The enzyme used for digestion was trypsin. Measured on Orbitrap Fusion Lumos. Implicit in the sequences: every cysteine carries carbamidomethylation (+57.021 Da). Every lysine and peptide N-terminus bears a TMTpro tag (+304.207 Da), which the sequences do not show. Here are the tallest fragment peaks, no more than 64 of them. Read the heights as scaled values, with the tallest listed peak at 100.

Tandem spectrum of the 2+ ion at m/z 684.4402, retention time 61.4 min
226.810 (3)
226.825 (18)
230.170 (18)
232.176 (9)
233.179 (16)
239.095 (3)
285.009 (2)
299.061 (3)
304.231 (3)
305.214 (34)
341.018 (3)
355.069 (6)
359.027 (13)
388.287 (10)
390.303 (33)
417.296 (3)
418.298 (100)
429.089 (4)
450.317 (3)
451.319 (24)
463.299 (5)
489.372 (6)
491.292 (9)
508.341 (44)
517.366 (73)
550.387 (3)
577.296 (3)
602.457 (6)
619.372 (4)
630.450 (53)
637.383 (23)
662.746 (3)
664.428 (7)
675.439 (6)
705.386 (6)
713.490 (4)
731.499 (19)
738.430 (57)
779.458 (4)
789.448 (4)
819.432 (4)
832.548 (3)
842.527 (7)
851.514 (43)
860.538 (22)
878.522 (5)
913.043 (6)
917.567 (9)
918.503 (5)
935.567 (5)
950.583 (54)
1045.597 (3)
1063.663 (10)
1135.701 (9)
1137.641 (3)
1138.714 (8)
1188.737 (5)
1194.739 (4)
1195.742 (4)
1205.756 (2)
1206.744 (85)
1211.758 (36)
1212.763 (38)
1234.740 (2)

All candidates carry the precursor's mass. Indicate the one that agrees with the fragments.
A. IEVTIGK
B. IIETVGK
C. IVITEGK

Result: C, IVITEGK. b and y ions that find a matching peak: 6 for A, 6 for B and 12 for C.

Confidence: 99%
Annotation: whole tag (305.214); a(1)+ (390.303); b(1)+ (418.298); y(1)+ (451.319); a(2)+ (489.372); y(2)+ (508.341); b(2)+ (517.366); a(3)+ (602.457); y(3)-H2O+ (619.372); b(3)+ (630.450); y(3)+ (637.383); prec-H2O++ (675.439); b(4)-H2O+ (713.490); b(4)+ (731.499); y(4)+ (738.430); a(5)+ (832.548); b(5)-H2O+ (842.527); y(5)+ (851.514); b(5)+ (860.538); b(6)+ (917.567); y(6)+ (950.583)